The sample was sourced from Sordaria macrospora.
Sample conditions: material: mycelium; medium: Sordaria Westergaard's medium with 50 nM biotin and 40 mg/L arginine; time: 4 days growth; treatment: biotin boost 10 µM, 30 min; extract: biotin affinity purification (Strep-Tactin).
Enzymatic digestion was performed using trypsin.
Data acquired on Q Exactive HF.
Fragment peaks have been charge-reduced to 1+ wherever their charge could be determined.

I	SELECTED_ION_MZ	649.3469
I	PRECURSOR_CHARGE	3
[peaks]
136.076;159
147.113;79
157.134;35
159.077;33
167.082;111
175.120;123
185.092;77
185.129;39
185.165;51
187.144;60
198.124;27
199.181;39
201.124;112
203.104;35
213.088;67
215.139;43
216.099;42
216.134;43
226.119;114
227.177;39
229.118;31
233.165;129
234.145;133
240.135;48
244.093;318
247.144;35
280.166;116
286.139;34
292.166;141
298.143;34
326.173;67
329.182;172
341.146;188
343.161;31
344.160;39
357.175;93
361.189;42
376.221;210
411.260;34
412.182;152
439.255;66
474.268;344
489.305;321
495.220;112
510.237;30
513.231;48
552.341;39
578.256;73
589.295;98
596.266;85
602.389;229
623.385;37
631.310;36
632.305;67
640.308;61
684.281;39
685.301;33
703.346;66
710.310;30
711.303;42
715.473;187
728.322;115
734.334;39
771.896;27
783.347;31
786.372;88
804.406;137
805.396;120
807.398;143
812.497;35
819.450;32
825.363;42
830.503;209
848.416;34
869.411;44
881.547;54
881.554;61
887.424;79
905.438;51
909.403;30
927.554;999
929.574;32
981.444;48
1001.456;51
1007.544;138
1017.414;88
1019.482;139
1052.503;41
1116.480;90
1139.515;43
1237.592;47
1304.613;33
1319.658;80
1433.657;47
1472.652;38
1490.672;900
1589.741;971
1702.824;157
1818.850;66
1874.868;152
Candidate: YKPQDATTNPS[Formyl]LILAASK, strong
PTMs: formylation on S11; Elemental formula: C86H140N22O29; Precursor mass error: +1.6 ppm; Matched intensity: 34%; Bonds covered: 12 of 17; Protein's organism: Sordaria macrospora; Order not shown by the fragments: Y1-K2, P3-D5
Fragment ions:
ion	m/z
y9	927.554
y5	489.305
y6	602.389
y4	376.221
y8	830.503
int. PQD	341.146
y7	715.473
imm(Y)	136.076
int. PQDA	412.182
b2	292.166
b9	1019.482
y2	234.145
y1	147.113
b8-H2O	887.424
int. PS[Formyl]L	326.173
b5	632.305
b6	703.346
int. PS[Formyl]LI	439.255
b8	905.438
int. PQDAT	513.231
y2-H2O	216.134
int. PS[Formyl]LIL	552.341
y8-H2O	812.497